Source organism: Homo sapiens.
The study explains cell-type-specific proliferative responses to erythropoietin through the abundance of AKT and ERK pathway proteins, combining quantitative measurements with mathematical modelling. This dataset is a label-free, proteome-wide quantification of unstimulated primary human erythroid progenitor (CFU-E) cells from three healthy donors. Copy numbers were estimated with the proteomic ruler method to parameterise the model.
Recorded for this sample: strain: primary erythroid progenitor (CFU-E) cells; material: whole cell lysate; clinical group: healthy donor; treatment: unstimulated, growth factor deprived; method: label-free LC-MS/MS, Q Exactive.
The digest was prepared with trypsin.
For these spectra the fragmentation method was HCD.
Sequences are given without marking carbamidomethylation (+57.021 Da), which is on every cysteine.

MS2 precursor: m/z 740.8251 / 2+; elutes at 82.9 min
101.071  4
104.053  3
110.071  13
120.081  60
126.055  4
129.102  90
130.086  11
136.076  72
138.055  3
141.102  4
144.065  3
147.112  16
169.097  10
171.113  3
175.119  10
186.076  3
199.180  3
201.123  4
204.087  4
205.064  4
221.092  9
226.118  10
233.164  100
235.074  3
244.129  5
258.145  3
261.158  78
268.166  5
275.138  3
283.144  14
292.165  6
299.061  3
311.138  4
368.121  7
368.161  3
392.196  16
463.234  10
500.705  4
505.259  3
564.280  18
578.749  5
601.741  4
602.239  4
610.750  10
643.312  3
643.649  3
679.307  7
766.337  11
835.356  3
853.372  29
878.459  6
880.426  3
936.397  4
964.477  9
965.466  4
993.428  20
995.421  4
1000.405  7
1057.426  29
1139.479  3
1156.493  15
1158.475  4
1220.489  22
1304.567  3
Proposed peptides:
#1 LFYGM(+15.99)SSDTAMNK [99%]
Mods: oxidation on M5
Chemical formula: C63H97N15O22S2
Calculated mass: 1479.6374 Da
Precursor error: -1.2 ppm
Intensity explained: 82%
Bond coverage: 11 of 12
Precursor neutral mass: 1479.636 Da
Order taken from the database: L1-F2
Identified fragments: imm(M) at 104.053, imm(F) at 120.081, y1-18 at 129.102, y1-17 at 130.086, imm(Y) at 136.076, y1 at 147.112, int(GM(+15.99)) at 205.064, int(YG) at 221.092, a2 at 233.164, int(M(+15.99)S) at 235.074, y2-17 at 244.129, b2 at 261.158, int(FY-28) at 283.144, int(FY) at 311.138, int(FYG) at 368.161, y3 at 392.196, y4 at 463.234, y9^2+ at 500.705, y5 at 564.280, y11-64^2+ at 578.749, y11-18^2+ at 601.741, y11-17^2+ at 602.239, y11^2+ at 610.750, y6 at 679.307, y7 at 766.337, y8-18 at 835.356, y8 at 853.372, y10-64 at 993.428, y9 at 1000.405, y10 at 1057.426, y11-64 at 1156.493, b11 at 1220.489